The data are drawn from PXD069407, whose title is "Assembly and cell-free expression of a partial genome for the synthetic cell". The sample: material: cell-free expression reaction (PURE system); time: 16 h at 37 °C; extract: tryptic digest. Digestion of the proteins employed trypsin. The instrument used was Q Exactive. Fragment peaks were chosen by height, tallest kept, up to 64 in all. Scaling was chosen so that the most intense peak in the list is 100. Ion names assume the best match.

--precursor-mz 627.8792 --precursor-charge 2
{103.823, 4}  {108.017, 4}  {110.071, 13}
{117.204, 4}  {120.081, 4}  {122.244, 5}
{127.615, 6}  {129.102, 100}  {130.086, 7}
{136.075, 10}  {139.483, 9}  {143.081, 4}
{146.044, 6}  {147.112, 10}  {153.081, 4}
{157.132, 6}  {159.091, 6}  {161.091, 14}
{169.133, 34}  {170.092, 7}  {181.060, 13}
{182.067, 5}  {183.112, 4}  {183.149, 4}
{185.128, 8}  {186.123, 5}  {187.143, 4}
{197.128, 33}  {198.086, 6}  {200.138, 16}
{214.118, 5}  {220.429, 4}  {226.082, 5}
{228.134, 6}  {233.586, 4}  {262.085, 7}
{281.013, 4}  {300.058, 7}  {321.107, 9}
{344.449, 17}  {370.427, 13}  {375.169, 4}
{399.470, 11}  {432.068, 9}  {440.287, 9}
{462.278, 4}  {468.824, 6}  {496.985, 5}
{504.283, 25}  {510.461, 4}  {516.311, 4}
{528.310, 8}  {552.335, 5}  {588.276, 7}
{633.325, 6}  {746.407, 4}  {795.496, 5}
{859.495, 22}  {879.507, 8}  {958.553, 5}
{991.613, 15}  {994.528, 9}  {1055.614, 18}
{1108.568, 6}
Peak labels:
147.112 y1
504.283 y4
633.325 y5
746.407 y6
859.495 y7
958.553 y8
1055.614 y9
528.310 y9^2
200.138 b2
129.102 y1-H2O
130.086 y1-NH3
440.287 y4-CH4SO
795.496 y7-CH4SO
991.613 y9-CH4SO
183.112 b2-NH3
Peptide matches:
1. AKPVLLEPIM[+15.9949]K	0.99
Theoretical neutral mass: 1253.7417 Da
Mass error: +1.7 ppm
Explained intensity: 40%
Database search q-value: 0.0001
Measured neutral mass: 1253.744 Da
Residues whose order the peaks leave open: A1-K2, P8-M10